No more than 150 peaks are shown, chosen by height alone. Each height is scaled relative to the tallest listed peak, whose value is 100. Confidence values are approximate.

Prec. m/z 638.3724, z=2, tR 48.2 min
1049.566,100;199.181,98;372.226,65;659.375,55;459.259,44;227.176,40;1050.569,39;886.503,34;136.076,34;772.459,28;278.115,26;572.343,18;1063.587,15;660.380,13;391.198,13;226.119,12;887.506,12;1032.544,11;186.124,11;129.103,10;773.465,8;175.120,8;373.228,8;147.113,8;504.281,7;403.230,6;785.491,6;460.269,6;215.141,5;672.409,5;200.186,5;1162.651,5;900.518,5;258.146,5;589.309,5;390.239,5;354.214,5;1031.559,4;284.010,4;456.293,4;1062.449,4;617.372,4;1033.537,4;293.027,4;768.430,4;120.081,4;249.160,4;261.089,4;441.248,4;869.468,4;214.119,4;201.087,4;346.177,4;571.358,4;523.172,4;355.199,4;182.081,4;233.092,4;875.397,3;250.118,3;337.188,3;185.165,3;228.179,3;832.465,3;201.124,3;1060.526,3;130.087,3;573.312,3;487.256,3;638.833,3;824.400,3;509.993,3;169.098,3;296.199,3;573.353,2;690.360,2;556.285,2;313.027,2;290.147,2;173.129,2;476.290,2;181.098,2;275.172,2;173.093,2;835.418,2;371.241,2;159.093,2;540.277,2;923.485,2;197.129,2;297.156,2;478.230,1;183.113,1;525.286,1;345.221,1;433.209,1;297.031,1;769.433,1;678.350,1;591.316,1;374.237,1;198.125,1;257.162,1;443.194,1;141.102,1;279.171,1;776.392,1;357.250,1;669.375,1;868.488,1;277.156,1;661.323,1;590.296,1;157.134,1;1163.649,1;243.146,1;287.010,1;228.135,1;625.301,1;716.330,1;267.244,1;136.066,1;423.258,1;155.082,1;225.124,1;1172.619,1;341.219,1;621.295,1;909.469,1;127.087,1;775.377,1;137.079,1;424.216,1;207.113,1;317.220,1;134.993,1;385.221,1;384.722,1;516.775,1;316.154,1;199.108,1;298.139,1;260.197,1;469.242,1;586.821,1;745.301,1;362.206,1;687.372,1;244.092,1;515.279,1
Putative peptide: LIYNLSLSPQK (very high)
Chemical formula: C59H98N14O17 | Calculated monoisotopic mass: 1274.7234 Da | Matched intensity: 76% | Bond coverage: 10 of 10 | From protein: Uncharacterized protein C1orf87 (C1orf87, Q8N0U7)
Marked peaks:
m/z 129.103: y1-H2O
m/z 130.087: y1-NH3
m/z 136.076: Y immonium
m/z 137.079: Y immonium M+1
m/z 147.113: y1
m/z 173.129: int LS-CO
m/z 183.113: int LS-H2O
m/z 198.125: int PQ-CO
m/z 199.181: a2
m/z 200.186: a2 M+1
m/z 201.124: int LS
m/z 226.119: int PQ
m/z 227.176: b2
m/z 228.135: int NL
m/z 228.179: b2 M+1
m/z 249.160: int IY-CO
m/z 250.118: int YN-CO
m/z 257.162: y2-H2O
m/z 258.146: y2-NH3
m/z 275.172: y2
m/z 277.156: int IY
m/z 278.115: int YN
m/z 354.214: y3-H2O
m/z 355.199: y3-NH3
m/z 372.226: y3
m/z 373.228: y3 M+1
m/z 390.239: b3
m/z 391.198: int IYN
m/z 441.248: y4-H2O
m/z 459.259: y4
m/z 476.290: a4
m/z 478.230: int YNLS
m/z 487.256: b4-NH3
m/z 504.281: b4
m/z 516.775: y9-NH3++
m/z 525.286: y9++
m/z 572.343: y5
m/z 573.312: y10-NH3++
m/z 617.372: b5
m/z 659.375: y6
m/z 660.380: y6 M+1
m/z 687.372: b6-NH3
m/z 772.459: y7
m/z 773.465: y7 M+1
m/z 868.488: y8-H2O
m/z 869.468: y8-NH3
m/z 886.503: y8
m/z 887.506: y8 M+1
m/z 1031.559: y9-H2O
m/z 1032.544: y9-NH3
m/z 1049.566: y9
m/z 1050.569: y9 M+1
m/z 1162.651: y10
m/z 1163.649: y10 M+1

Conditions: The specimen is from Homo sapiens. Ions fragmented via HCD.